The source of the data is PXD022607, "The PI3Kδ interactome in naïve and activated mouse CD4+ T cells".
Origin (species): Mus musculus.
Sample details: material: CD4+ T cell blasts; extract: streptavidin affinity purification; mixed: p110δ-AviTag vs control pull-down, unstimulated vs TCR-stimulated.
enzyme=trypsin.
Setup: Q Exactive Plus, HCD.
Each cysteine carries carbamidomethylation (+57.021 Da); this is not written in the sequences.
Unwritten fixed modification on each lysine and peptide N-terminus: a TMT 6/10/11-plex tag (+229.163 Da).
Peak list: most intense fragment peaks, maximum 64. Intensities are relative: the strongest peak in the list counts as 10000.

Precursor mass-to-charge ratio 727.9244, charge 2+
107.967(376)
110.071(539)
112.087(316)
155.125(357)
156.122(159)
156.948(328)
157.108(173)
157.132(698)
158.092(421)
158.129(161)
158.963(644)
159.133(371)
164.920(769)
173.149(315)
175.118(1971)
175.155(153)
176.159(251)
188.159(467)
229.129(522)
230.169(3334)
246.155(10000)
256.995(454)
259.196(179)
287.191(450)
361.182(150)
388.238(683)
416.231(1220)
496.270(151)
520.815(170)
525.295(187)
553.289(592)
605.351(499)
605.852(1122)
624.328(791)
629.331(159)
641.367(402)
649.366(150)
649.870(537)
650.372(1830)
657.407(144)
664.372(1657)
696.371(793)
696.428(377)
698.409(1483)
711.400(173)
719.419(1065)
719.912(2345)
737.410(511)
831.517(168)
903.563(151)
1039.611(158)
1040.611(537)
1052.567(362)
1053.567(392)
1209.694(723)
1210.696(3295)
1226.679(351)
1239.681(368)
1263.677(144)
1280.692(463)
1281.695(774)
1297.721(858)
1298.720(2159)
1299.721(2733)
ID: GEHAIKDAR
Estimated probability: 0.50
Alternative assignments: GEHALKDAR 0.50
The sequence fits with Ile and with Leu.
Observed mass: 1453.834 Da
Interpreted peaks, taking the likeliest candidate: 246.155 is y2 | 230.169 is whole tag | 175.118 is y1 | 416.231 is b2 | 719.419 is precursor-NH3^2 | 624.328 is b4 | 1209.694 is b7 | 388.238 is a2 | 553.289 is b3 | 110.071 is immonium H | 229.129 is y2-NH3 | 737.410 is b5 | 605.351 is b7^2 | 287.191 is b1 | 158.092 is y1-NH3 | 112.087 is immonium R-NH3 | 525.295 is a3 | 259.196 is a1 | 157.108 is y1-H2O | 831.517 is y5 | 1039.611 is y7 | 361.182 is y3 | 657.407 is internal-AIKD